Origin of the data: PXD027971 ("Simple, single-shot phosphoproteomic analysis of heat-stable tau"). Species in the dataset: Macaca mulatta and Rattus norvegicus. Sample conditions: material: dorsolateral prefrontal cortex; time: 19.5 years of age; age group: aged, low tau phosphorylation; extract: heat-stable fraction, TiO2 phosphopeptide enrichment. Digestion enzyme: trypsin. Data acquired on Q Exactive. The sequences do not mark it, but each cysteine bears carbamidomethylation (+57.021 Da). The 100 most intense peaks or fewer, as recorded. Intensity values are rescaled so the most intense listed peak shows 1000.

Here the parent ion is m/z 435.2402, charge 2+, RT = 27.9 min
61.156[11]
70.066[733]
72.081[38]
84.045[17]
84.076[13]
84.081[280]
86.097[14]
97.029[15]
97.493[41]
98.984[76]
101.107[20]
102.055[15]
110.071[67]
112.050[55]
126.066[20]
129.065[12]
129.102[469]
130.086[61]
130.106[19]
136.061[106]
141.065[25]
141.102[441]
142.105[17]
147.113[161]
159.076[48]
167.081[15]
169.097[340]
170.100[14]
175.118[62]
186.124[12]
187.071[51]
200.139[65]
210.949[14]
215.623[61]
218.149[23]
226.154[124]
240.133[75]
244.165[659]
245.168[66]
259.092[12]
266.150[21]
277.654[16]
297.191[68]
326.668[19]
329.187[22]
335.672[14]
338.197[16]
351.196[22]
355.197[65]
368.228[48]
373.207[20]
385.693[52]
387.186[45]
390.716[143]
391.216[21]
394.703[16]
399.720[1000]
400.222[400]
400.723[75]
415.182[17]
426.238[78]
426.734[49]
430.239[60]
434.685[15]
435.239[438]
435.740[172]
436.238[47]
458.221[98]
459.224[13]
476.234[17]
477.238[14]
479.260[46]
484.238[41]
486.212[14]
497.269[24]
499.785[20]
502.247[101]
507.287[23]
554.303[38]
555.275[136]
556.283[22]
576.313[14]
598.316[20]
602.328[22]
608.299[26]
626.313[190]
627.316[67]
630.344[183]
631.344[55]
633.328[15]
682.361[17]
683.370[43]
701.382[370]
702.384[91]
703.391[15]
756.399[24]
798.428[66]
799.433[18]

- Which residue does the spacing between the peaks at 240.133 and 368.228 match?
  Gap of 128.095 observed, consistent with residue mass 128.095 for lysine (K).

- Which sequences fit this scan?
  APAKEEPK
Confidence in the match: secure
Other candidates: none

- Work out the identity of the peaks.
  y7^2+ (399.720), immonium P (70.066), y2 (244.165), y1-H2O (129.102), a2 (141.102), parent^2+ (435.239), y7^2+ M+1 (400.222), y6 (701.382), b2 (169.097), immonium K-NH3 (84.081), b6 (626.313), y5 (630.344), parent^2+ M+1 (435.740), y1 (147.113), y7-H2O^2+ (390.716), int(PAKEE) (555.275), y2-H2O (226.154), y4 (502.247), int(AKEE) (458.221), y6 M+1 (702.384), parent-H2O^2+ (426.238), y7^2+ M+2 (400.723), b3 (240.133), int(PAK) (297.191), b6 M+1 (627.316), y7 (798.428), y2 M+1 (245.168), y3-H2O (355.197), int(AK) (200.139), y1-NH3 (130.086), y5 M+1 (631.344), b4 (368.228), parent^2+ M+2 (436.238), b5-H2O (479.260), int(KEE) (387.186), y6-H2O (683.370), y4-H2O (484.238), b6-H2O (608.299), b5 (497.269), y6^2+ (351.196), int(PAKEE) M+1 (556.283), y7-H2O^2+ M+1 (391.216), immonium K (101.107), y3 (373.207), a6 (598.316), y1-H2O M+1 (130.106), y7 M+1 (799.433), a2 M+1 (142.105), immonium E-H2O (84.045), immonium E (102.055), y6 M+2 (703.391), b2 M+1 (170.100), int(AKEE) M+1 (459.224), int(EE) (259.092)

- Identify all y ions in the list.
  y1, y2, y3, y4, y5, y6 and y7.

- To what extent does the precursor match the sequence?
  Theory gives m/z 435.2400; the error is then +0.5 ppm.

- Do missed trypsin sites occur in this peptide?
  Count: 1. Location: after K4.